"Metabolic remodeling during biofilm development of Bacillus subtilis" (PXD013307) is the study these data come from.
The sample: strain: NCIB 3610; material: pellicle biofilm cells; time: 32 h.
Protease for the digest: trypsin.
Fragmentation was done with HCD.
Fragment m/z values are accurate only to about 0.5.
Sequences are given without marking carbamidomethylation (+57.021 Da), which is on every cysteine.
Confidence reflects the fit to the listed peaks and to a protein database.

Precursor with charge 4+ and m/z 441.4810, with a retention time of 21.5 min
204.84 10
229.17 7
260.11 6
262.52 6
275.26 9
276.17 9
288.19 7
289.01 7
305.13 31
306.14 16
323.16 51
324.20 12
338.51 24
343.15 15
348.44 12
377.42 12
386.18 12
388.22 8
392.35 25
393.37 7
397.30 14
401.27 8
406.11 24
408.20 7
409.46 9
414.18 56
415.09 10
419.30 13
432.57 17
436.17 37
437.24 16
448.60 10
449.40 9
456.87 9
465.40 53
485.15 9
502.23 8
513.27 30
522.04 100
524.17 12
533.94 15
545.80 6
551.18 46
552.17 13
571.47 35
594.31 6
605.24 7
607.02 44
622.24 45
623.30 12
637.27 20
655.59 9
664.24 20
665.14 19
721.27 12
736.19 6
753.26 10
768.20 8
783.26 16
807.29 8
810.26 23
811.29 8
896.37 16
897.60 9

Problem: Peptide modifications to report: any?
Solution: No modifications to list.

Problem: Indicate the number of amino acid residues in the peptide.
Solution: Number of residues: 15.

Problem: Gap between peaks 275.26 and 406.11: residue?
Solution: Gap of 130.85 observed, consistent with residue mass 131.04 for methionine (M).

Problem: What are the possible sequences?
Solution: HGQLDAVIHRDDMKK (0.99)

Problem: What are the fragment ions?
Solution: 275.26 (y2), 406.11 (y3), 465.40 (y7^2+), 522.04 (y8^2+), 348.44 (y8^3+), 571.47 (y9^2+), 607.02 (y10^2+), 664.24 (y11^2+), 323.16 (b3), 436.17 (b4), 551.18 (b5), 622.24 (b6), 721.27 (b7), 388.22 (y3-H2O), 305.13 (b3-H2O), 605.24 (b6-NH3), 408.20 (a4), 594.31 (a6), 552.17 (b5 isotope), 623.30 (b6 isotope)

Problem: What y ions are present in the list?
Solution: y2, y3, y7, y8, y9, y10 and y11.

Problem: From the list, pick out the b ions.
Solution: b3, b4, b5, b6 and b7.

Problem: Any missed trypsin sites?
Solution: The sequence shows 2: after R10 and K14.

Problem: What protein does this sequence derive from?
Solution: Acetyl-coenzyme A carboxylase carboxyl transferase subunit beta (accD, C0SP93), residues 256 to 270.